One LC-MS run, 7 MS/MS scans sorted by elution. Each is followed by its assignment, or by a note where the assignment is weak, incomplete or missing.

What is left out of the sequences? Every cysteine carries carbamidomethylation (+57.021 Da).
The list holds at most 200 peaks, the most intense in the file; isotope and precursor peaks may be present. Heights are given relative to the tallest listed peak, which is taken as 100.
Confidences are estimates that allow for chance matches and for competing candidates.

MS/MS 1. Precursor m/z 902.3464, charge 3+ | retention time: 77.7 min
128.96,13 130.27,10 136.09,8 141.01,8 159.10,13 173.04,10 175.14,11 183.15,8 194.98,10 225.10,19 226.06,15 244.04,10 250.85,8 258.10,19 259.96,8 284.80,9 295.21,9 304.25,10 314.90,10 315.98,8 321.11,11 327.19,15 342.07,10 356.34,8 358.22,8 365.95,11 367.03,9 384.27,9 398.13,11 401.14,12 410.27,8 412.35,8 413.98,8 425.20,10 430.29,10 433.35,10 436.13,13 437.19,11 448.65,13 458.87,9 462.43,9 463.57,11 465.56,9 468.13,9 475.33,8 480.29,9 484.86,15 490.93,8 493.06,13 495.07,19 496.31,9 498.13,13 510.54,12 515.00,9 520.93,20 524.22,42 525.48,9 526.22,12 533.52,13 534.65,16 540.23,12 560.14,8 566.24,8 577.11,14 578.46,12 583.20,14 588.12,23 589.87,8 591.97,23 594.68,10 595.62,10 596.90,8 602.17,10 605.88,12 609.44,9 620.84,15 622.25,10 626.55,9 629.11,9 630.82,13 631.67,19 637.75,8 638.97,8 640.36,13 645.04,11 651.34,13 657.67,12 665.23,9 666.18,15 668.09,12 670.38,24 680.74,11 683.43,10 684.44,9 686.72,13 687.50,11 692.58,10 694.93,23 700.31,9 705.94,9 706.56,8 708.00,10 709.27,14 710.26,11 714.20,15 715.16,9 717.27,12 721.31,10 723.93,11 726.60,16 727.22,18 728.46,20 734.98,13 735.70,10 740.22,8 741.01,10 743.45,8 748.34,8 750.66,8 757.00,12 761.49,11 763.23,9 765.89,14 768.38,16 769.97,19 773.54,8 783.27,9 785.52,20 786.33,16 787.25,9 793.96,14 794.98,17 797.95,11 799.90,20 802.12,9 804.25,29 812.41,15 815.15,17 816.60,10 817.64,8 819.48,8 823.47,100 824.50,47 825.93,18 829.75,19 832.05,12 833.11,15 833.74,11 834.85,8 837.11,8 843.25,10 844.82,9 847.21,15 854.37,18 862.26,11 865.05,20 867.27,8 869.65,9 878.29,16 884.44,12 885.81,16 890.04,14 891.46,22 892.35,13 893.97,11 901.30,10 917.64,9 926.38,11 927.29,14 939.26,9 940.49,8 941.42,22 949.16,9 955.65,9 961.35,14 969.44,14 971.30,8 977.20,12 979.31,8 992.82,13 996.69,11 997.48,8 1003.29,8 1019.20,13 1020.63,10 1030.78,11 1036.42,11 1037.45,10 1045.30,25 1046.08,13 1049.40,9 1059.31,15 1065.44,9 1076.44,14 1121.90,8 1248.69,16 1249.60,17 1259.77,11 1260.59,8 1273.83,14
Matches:
* DADSHS[+79.9663]DNDHDS[+79.9663]PDNVPSDVHLR picked at isotope +1: 0.55
* DADS[+79.9663]HSDNDHDS[+79.9663]PDNVPSDVHLR picked at isotope +1: 0.15
Fragment annotation, assuming the first: 175.14 [y1], 425.20 [y3], 524.22 [y4], 526.22 [b5], 765.89 [y13^2], 823.47 [y7], 824.50 [y7 isotope], 1036.42 [y9], 1248.69 [y11]

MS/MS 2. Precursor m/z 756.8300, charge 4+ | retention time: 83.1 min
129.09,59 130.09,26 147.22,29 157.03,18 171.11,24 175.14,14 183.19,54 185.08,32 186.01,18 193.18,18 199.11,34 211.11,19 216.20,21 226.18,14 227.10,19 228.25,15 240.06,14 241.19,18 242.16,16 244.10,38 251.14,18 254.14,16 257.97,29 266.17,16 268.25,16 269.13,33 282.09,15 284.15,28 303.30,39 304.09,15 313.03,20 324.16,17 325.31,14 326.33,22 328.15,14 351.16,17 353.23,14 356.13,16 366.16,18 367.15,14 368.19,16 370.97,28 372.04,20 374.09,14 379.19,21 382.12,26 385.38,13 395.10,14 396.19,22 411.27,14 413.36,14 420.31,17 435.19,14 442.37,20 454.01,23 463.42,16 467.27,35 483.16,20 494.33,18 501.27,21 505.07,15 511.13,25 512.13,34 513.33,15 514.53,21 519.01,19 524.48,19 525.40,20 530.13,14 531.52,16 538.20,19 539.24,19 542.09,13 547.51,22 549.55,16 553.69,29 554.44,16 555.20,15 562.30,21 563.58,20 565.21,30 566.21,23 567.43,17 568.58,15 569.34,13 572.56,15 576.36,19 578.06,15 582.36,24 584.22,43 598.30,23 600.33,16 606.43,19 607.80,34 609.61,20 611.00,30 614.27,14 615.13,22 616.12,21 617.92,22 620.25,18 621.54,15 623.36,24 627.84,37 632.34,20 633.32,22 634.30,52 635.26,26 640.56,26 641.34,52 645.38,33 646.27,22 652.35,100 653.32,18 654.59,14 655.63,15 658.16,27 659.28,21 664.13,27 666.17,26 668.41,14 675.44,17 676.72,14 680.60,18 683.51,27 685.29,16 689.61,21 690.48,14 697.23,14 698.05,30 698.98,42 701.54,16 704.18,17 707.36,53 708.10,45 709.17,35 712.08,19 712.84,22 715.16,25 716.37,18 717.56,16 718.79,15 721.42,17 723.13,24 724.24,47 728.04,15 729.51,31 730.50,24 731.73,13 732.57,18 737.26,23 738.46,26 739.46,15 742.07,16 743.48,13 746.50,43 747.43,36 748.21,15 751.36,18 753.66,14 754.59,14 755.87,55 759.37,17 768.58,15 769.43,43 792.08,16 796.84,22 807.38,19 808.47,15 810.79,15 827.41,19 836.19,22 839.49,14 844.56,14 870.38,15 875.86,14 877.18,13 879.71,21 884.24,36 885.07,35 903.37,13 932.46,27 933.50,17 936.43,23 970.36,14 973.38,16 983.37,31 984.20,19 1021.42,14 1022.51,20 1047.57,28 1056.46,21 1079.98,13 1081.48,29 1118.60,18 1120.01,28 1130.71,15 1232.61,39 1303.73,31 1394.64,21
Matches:
* HMQDEQDSS[+79.9663]ENEPIANADSVTNIDRK picked at isotope +1: 0.55
* HMQDEQDS[+79.9663]SENEPIANADSVTNIDRK picked at isotope +1: 0.45
Fragment annotation, assuming the first: 129.09 [y1-H2O], 147.22 [y1], 199.11 [b3^2], 241.19 [a2], 269.13 [b2], 303.30 [y2], 512.13 [b4], 531.52 [y4], 634.30 [b10^2], 641.34 [b5], 645.38 [y5], 746.50 [y6], 769.43 [b6], 884.24 [b7], 932.46 [y8], 933.50 [y8 isotope], 1047.57 [y9], 1118.60 [y10], 1232.61 [y11], 1303.73 [y12]

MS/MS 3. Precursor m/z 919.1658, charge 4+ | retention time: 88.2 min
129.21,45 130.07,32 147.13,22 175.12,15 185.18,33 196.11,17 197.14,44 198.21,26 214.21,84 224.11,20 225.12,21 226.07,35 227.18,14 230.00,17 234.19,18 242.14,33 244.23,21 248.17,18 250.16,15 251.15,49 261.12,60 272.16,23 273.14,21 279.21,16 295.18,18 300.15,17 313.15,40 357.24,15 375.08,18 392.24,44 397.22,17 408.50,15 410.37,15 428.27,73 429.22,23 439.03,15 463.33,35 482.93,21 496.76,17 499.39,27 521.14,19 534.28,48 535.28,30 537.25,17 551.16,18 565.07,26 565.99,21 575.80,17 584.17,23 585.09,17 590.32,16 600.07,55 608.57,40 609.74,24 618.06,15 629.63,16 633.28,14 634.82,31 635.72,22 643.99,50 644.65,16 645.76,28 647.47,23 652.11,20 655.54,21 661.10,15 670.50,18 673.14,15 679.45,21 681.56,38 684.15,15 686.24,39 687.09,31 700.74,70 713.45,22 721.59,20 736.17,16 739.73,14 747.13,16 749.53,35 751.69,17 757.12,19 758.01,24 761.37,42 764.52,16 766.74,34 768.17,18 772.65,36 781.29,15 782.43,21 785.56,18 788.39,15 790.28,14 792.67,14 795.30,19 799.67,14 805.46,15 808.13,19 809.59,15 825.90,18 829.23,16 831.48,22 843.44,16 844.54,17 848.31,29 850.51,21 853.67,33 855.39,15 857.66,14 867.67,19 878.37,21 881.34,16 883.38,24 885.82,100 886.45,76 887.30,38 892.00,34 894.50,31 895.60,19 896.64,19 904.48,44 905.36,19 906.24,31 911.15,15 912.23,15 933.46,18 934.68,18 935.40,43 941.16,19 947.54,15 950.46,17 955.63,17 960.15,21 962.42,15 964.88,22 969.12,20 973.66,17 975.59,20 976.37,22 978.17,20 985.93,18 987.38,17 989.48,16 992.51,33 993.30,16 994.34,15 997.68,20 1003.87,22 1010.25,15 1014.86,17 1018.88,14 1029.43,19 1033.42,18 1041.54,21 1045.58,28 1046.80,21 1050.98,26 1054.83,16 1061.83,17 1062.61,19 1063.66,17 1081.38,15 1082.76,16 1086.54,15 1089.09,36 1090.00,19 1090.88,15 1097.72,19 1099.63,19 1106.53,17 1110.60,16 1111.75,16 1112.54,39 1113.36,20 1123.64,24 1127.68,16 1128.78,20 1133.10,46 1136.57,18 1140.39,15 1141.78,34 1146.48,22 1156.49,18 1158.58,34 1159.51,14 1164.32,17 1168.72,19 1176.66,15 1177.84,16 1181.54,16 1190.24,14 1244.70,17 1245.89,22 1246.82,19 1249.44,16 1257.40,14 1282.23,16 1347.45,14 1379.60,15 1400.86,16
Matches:
* QLALDEHDSHS[+79.9663]AILEQPSHSTNCSSSNIAAMNK picked at isotope +1: 0.70
* QLALDEHDS[+79.9663]HSAILEQPSHSTNCSSSNIAAMNK picked at isotope +1: 0.15
Fragment annotation, assuming the first: 147.13 [y1], 214.21 [a2], 224.11 [b2-H2O], 225.12 [b2-NH3], 242.14 [b2], 261.12 [y2], 295.18 [b3-H2O], 313.15 [b3], 392.24 [y3], 463.33 [y4], 534.28 [y5], 643.99 [b12-H3PO4^2], 749.53 [b13^2], 761.37 [y7], 848.31 [y8], 894.50 [prec-H3PO4^4], 935.40 [y9], 1146.48 [b10], 1379.60 [y13-H2O]

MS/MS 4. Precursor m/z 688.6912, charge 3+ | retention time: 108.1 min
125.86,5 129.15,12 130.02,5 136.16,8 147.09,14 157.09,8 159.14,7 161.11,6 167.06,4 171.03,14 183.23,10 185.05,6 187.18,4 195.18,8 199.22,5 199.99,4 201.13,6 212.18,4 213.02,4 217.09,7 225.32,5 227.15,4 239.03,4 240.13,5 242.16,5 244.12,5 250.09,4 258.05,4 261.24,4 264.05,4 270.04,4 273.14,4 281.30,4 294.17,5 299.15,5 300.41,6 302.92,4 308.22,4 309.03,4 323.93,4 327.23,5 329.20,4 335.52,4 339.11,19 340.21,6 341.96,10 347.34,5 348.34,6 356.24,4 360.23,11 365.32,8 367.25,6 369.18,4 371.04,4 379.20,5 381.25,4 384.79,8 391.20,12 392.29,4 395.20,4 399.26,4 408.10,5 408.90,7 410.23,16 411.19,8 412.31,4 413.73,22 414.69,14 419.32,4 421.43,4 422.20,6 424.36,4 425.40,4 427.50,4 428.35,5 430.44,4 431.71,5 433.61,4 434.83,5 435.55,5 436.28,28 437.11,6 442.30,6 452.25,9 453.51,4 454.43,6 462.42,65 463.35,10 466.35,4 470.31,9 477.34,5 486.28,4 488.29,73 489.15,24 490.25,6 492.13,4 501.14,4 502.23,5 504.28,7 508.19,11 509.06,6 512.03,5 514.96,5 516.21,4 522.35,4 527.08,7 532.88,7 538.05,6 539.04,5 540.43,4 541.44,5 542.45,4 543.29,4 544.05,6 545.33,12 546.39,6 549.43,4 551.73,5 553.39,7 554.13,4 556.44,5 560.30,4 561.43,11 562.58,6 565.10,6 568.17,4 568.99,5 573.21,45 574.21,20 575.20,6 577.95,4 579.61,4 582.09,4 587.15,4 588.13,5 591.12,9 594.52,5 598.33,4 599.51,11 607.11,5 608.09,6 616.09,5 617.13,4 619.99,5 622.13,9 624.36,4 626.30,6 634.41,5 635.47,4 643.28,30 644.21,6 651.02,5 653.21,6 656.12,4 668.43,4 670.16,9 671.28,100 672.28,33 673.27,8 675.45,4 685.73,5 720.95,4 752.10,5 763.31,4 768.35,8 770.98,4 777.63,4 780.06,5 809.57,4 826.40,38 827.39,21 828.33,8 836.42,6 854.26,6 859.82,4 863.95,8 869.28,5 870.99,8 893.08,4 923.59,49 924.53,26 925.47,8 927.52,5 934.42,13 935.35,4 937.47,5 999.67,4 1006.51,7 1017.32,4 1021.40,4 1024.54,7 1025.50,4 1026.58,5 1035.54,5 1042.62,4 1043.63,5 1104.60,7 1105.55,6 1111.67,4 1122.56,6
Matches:
* RLS[+79.9663]AYPPSTSPPLQPPFK picked at isotope +1: 0.90
Fragment annotation: 129.15 [a1], 147.09 [y1], 294.17 [y2], 339.11 [b3-H3PO4], 365.32 [y6^2], 391.20 [y3], 392.29 [y3 isotope], 410.23 [b4-H3PO4], 413.73 [y7^2], 462.42 [y8^2], 470.31 [y4-H2O], 488.29 [y4], 489.15 [y4 isotope], 508.19 [b4], 573.21 [b5-H3PO4], 574.21 [b5-H3PO4 isotope], 643.28 [a5], 671.28 [b5], 672.28 [b5 isotope], 768.35 [b6], 826.40 [y7], 827.39 [y7 isotope], 923.59 [y8], 924.53 [y8 isotope], 934.42 [b8-H2O], 1111.67 [y10]

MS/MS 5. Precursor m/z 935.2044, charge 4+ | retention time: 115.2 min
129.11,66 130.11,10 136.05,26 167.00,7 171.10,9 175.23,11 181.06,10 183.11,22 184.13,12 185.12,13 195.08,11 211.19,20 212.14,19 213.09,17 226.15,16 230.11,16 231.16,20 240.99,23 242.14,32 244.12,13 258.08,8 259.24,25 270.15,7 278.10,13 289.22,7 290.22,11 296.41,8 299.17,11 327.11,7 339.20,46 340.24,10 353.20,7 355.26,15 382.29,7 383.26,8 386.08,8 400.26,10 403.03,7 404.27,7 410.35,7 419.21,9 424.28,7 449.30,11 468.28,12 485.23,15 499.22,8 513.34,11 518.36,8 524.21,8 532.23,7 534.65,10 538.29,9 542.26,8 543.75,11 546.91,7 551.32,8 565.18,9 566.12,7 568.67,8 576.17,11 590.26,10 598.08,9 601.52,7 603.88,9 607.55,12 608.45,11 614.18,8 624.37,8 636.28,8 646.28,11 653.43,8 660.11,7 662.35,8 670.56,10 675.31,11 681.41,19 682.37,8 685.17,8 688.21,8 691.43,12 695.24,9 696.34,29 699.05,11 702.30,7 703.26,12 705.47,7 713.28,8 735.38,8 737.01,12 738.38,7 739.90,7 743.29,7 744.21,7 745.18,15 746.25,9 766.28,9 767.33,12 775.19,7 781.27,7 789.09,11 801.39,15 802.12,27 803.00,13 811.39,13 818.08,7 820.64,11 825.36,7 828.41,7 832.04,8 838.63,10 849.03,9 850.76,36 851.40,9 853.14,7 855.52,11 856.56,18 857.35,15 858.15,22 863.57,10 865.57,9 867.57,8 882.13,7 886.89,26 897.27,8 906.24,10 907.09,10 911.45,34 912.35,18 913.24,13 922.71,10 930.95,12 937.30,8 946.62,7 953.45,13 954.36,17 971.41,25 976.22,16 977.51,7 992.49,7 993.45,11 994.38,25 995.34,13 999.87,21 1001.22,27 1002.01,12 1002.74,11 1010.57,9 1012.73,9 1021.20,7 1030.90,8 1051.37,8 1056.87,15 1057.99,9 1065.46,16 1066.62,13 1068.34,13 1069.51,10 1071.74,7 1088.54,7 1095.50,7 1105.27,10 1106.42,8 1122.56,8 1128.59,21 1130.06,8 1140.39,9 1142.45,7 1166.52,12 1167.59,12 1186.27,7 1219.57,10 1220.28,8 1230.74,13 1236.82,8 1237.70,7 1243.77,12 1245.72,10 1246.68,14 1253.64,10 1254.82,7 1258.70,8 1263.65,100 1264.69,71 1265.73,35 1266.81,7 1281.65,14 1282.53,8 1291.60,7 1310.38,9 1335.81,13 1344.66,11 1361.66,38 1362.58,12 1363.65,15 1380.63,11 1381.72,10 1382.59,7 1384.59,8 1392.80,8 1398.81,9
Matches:
* EEYNQGLHPSN[+0.9840]GAIQTGLQPLKPT[+79.9663]ATGSANYLMR: 0.70
* EEYNQGLHPSNGAIQTGLQ[+0.9840]PLKPT[+79.9663]ATGSANYLMR: 0.10
* EEYNQGLHPSNGAIQ[+0.9840]TGLQPLKPT[+79.9663]ATGSANYLMR: 0.05
Fragment annotation, assuming the first: 136.05 [imm(Y)], 175.23 [y1], 231.16 [a2], 404.27 [b3-H2O], 419.21 [y3], 542.26 [y10^2], 646.28 [b5-H2O], 696.34 [y5], 703.26 [b6-H2O], 767.33 [y6], 850.76 [y15^2], 911.45 [y8], 912.35 [y8 isotope], 953.45 [b8-H2O], 971.41 [b8], 1263.65 [y12-H3PO4], 1264.69 [y12-H3PO4 isotope], 1335.81 [y25^2], 1361.66 [y12], 1362.58 [y12 isotope], 1363.65 [b25^2], 1380.63 [b13-H2O], 1381.72 [b13-H2O isotope]

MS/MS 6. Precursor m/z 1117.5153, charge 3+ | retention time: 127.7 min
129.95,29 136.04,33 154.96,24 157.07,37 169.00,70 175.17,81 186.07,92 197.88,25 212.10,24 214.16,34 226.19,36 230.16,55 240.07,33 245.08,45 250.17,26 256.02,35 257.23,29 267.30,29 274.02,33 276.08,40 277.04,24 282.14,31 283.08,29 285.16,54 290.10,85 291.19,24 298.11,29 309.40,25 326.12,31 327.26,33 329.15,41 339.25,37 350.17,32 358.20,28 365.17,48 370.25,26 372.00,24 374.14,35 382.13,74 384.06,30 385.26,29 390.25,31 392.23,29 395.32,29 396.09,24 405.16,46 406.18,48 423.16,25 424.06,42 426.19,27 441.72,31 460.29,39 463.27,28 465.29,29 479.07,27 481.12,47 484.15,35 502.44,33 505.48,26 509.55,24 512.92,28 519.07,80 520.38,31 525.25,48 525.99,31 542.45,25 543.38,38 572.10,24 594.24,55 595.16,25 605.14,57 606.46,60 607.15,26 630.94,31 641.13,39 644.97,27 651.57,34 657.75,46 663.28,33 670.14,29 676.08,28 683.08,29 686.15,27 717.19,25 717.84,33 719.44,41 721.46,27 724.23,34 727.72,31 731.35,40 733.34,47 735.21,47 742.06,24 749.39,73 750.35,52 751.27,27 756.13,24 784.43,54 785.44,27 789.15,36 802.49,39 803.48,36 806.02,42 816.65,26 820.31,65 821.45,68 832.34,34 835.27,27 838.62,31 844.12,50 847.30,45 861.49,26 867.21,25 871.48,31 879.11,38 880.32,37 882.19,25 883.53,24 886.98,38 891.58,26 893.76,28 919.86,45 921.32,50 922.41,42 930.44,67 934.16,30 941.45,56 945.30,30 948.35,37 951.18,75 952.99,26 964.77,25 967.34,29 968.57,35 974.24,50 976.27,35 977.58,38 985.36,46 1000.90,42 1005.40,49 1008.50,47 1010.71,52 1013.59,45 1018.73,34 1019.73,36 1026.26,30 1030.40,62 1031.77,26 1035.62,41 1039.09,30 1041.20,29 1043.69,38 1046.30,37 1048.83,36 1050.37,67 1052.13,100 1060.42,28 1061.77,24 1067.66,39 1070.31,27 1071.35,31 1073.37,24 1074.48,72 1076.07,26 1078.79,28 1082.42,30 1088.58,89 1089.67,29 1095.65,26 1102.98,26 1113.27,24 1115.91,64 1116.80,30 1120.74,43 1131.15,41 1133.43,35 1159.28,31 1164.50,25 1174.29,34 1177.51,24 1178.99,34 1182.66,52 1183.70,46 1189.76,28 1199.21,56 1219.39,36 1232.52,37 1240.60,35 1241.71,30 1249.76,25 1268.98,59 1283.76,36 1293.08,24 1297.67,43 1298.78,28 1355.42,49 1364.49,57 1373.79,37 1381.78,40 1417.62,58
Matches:
* ANVPVPGS[+79.9663]VTTVTQIYSEEDSSSTAGSSLDDR picked at isotope +1: 0.65
* ANVPVPGSVT[+79.9663]TVTQIYSEEDSSSTAGSSLDDR picked at isotope +1: 0.15
* ANVPVPGSVTT[+79.9663]VTQIYSEEDSSSTAGSSLDDR picked at isotope +1: 0.05
Fragment annotation, assuming the first: 136.04 [imm(Y)], 157.07 [y1-H2O], 175.17 [y1], 186.07 [b2], 285.16 [b3], 290.10 [y2], 382.13 [b4], 405.16 [y3], 463.27 [b5-H2O], 605.14 [y5], 749.39 [y7], 820.31 [y8], 921.32 [y9], 1008.50 [y10], 1074.48 [y20^2], 1164.50 [y12-H2O]

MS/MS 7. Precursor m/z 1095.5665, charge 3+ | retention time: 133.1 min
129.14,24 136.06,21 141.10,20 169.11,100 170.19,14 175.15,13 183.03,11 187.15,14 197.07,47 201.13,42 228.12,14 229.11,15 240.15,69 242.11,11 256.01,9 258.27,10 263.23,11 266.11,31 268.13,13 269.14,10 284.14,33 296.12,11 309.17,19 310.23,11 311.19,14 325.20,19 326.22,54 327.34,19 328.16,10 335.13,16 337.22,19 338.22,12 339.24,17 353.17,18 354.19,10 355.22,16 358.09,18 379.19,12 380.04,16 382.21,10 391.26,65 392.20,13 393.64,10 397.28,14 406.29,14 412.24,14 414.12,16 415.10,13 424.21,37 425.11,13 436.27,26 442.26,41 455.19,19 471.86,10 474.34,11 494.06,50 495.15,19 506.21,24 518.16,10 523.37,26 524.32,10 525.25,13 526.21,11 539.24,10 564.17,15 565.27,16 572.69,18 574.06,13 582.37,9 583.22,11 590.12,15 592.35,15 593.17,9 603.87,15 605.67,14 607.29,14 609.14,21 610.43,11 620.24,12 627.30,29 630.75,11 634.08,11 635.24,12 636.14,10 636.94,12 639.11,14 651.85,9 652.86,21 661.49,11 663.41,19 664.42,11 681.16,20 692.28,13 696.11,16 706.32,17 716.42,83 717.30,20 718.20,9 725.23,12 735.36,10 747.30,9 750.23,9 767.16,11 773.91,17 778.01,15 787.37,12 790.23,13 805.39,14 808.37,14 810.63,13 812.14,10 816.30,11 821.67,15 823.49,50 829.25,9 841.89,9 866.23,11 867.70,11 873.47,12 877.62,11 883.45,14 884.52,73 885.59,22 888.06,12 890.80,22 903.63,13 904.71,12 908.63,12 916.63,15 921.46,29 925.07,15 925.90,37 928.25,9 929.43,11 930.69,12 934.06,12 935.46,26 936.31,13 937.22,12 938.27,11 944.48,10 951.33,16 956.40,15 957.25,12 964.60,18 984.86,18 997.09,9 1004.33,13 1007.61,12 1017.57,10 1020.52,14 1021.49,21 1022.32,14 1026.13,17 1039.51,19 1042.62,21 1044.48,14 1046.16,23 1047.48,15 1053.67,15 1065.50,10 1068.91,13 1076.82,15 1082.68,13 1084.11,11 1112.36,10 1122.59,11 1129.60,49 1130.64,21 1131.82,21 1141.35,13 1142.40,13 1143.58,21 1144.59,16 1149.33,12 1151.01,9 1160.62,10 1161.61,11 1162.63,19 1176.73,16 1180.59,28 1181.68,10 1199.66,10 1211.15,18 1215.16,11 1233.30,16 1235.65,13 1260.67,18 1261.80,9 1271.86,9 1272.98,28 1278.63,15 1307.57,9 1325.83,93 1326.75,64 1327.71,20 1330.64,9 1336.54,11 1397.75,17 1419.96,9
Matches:
* DLEPVKTGGT[+79.9663]TVPAAPVSSAPVSSAPAPLDPFK picked at isotope +1: 0.40
* DLEPVKT[+79.9663]GGTTVPAAPVSSAPVSSAPAPLDPFK picked at isotope +1: 0.30
* DLEPVKTGGTT[+79.9663]VPAAPVSSAPVSSAPAPLDPFK picked at isotope +1: 0.20
Fragment annotation, assuming the first: 129.14 [y1-H2O], 201.13 [a2], 229.11 [b2], 358.09 [b3], 391.26 [y3], 455.19 [b4], 506.21 [y4], 716.42 [y6], 717.30 [y6 isotope], 787.37 [y7], 823.49 [b8-NH3], 884.52 [y8], 885.59 [y8 isotope], 944.48 [b19^2], 1042.62 [y10], 1129.60 [y11], 1130.64 [y11 isotope], 1278.63 [b12], 1325.83 [y13], 1326.75 [y13 isotope]

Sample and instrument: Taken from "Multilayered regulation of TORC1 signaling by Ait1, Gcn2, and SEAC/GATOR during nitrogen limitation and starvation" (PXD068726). Material from Saccharomyces cerevisiae was analysed. For digestion, trypsin was used. Instrument | Orbitrap Fusion Lumos. Low-resolution MS/MS; allow 0.5 m/z on fragment masses.